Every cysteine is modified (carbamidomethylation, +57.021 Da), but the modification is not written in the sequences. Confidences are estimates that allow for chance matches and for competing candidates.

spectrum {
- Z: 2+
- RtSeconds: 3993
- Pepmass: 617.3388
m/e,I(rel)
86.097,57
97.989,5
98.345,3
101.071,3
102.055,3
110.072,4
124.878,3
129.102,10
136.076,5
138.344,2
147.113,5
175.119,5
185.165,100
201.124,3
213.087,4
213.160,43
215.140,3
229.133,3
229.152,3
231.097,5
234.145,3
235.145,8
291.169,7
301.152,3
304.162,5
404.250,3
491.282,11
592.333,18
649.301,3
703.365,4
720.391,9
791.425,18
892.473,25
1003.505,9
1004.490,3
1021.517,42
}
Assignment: LVETAQTSLGSK
ID confidence: high
PTMs: none | Elemental formula: C52H92N14O20 | Monoisotopic mass: 1232.6612 Da | Share of listed intensity explained: 88% | Bond coverage: 10 of 11 | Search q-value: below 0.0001 | Organism: Caenorhabditis elegans | Neutral mass: 1232.663 Da
Annotated peaks:
y(1)+ +K 147.113
y(2)+ +S 234.145
y(3)+ +G 291.169
y(4)+ +L 404.250
y(5)+ +S 491.282
y(6)+ +T 592.333
y(7)+ +Q 720.391
y(8)+ +A 791.425
y(9)+ +T 892.473
y(10)+ +E 1021.517
b(2)+ +LV 213.160
y(1)-H2O+ 129.102
y(7)-NH3+ 703.365
y(10)-H2O+ 1003.505
y(10)-NH3+ 1004.490
a(2)+ 185.165
internal SL 201.124
internal ET-H2O 213.087
internal ET 231.097
internal TAQ 301.152
L/I immonium 86.097
Q immonium 101.071
E immonium 102.055

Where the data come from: The sample was sourced from Caenorhabditis elegans. The study asks how C. elegans encodes a learned salt concentration, and seeks neuronal targets of the kinase PKC-1. Neuron-specific proteins were biotinylated by pan-neuronal TurboID and enriched with streptavidin. Total and phosphopeptide profiles were then compared between pkc-1 loss-of-function mutants and worms expressing gain-of-function pkc-1 pan-neuronally, in triplicate. Recorded for this sample: material: whole animals, neuronal proteins labelled by TurboID; genotype: pan-neuronal pkc-1(A160E) gain of function; pan-neuronal TurboID; time: young adult; extract: streptavidin-enriched proteins, total peptides. Peptides were produced with trypsin as the protease. MS instrument: Q Exactive HF | fragmentation: HCD.